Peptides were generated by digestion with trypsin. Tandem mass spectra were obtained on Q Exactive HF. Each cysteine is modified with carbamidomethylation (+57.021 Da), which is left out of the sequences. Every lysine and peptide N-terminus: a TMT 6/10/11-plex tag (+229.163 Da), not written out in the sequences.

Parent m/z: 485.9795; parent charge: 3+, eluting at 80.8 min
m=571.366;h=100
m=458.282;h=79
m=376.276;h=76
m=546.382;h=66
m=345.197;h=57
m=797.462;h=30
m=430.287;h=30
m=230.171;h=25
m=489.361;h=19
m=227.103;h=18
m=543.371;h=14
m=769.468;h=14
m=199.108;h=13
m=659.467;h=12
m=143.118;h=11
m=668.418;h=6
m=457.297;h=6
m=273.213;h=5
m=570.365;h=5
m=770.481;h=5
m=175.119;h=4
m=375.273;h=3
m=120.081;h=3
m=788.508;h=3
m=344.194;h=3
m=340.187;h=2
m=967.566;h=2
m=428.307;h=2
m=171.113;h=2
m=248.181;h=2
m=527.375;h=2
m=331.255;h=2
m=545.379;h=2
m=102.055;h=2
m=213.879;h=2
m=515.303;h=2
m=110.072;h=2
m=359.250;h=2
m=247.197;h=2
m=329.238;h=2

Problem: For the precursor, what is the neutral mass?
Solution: Evaluating 3 × (m/z − 1.00728) gives 1454.917 Da.

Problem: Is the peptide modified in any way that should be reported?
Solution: No modification to report.

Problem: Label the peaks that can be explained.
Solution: imm(E) (102.055); int(LG-CO) (143.118); int(LG) (171.113); int(PE-CO) (199.108); int(PE) (227.103); intact tag (230.171); int(LPE) (340.187); b1 (345.197); y1-NH3 (359.250); y1 (376.276); a2 (430.287); b2 (458.282); y2 (489.361); a3 (543.371); y3 (546.382); b3 (571.366); y4 (659.467); b4 (668.418); a5 (769.468); y5 (788.508); b5 (797.462); b7 (967.566)

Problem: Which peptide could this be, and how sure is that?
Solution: DILPELGIK
Certainty: 0.99

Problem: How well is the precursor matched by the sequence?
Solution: The error is +3.6 ppm, given a calculated m/z of 485.9777.

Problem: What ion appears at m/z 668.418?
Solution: m/z 668.418 corresponds to b4, i.e. the first 4 residues (DILP), charge 1+.